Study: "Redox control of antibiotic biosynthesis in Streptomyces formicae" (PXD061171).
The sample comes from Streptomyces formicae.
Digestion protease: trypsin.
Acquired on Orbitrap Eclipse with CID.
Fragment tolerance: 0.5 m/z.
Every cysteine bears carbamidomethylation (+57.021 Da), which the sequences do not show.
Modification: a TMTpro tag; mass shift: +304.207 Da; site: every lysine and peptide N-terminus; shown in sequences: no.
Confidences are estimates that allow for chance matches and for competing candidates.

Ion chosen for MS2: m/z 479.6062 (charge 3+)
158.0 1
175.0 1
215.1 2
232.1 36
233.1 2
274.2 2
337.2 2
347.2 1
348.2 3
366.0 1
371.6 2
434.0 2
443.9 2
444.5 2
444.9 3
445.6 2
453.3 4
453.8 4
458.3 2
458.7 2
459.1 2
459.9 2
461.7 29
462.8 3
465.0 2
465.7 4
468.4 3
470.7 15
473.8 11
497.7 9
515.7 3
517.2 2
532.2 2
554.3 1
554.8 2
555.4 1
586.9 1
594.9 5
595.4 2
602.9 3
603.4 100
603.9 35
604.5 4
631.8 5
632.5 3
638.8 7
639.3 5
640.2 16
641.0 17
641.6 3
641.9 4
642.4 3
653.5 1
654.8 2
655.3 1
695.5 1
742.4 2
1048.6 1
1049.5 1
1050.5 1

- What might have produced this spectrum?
  RPHPLQGDGR
Confidence: 0.99

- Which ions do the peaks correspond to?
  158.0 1 unassigned
175.0 1 unassigned
215.1 2 unassigned
232.1 36 y2
233.1 2 unassigned
274.2 2 unassigned
337.2 2 unassigned
347.2 1 unassigned
348.2 3 b3^2
366.0 1 unassigned
371.6 2 unassigned
434.0 2 unassigned
443.9 2 unassigned
444.5 2 unassigned
444.9 3 unassigned
445.6 2 unassigned
453.3 4 b5^2
453.8 4 unassigned
458.3 2 unassigned
458.7 2 unassigned
459.1 2 unassigned
459.9 2 unassigned
461.7 29 unassigned
462.8 3 unassigned
465.0 2 unassigned
465.7 4 unassigned
468.4 3 unassigned
470.7 15 unassigned
473.8 11 parent-H2O^3
497.7 9 unassigned
515.7 3 unassigned
517.2 2 unassigned
532.2 2 unassigned
554.3 1 unassigned
554.8 2 unassigned
555.4 1 unassigned
586.9 1 unassigned
594.9 5 unassigned
595.4 2 unassigned
602.9 3 unassigned
603.4 100 b8^2
603.9 35 unassigned
604.5 4 unassigned
631.8 5 b9^2
632.5 3 unassigned
638.8 7 unassigned
639.3 5 unassigned
640.2 16 unassigned
641.0 17 unassigned
641.6 3 unassigned
641.9 4 unassigned
642.4 3 unassigned
653.5 1 unassigned
654.8 2 unassigned
655.3 1 unassigned
695.5 1 unassigned
742.4 2 y7
1048.6 1 unassigned
1049.5 1 unassigned
1050.5 1 unassigned

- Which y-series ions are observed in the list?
  y2 and y7.

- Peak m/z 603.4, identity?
  Ion b8^2 is the peak at m/z 603.4: the first 8 residues (RPHPLQGD), charge 2+.